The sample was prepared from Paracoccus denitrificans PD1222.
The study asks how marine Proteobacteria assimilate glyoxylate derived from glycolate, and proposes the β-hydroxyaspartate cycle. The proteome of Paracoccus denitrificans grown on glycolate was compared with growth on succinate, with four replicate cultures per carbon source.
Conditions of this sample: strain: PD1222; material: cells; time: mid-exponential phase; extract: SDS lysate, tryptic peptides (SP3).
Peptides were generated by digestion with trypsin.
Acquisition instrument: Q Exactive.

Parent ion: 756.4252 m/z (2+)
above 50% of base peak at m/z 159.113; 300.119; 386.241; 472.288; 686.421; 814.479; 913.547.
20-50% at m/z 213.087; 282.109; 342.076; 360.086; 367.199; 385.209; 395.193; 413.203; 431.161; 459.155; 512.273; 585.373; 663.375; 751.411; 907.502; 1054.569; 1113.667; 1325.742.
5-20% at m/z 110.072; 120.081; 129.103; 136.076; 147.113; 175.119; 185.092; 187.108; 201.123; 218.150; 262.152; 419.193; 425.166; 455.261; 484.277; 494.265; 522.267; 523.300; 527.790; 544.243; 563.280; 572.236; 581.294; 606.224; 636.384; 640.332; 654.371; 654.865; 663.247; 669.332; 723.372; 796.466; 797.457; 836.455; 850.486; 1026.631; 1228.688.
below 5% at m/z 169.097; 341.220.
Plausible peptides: {"SVPDSIVQTIPISR": 0.99}
Modified residues: none; Formula: C66H114N18O22; Calculated mass: 1510.8355 Da; Cleavages seen: 11 of 13; Protein match: Heat shock protein Hsp20 (Pden_2205, A1B453); Residues: 122-135; Protein's organism: Paracoccus denitrificans; Measured neutral mass: 1510.836 Da
Peak identities:
m/z 175.12: y1
m/z 262.15: y2
m/z 472.29: y4
m/z 585.37: y5
m/z 686.42: y6
m/z 814.48: y7
m/z 913.55: y8
m/z 1026.63: y9
m/z 1113.67: y10
m/z 1228.69: y11
m/z 1325.74: y12
m/z 663.38: y12++
m/z 187.11: b2
m/z 455.26: y4-NH3
m/z 796.47: y7-H2O
m/z 797.46: y7-NH3
m/z 654.37: y12-H2O++
m/z 654.87: y12-NH3++
m/z 169.10: b2-H2O
m/z 581.29: b6-H2O
m/z 159.11: a2
m/z 185.09: int. PD-CO
m/z 201.12: int. SI
m/z 213.09: int. PD
m/z 282.11: int. PDS-H2O
m/z 300.12: int. PDS
m/z 341.22: int. IVQ
m/z 413.20: int. PDSI
m/z 512.27: int. PDSIV
m/z 640.33: int. PDSIVQ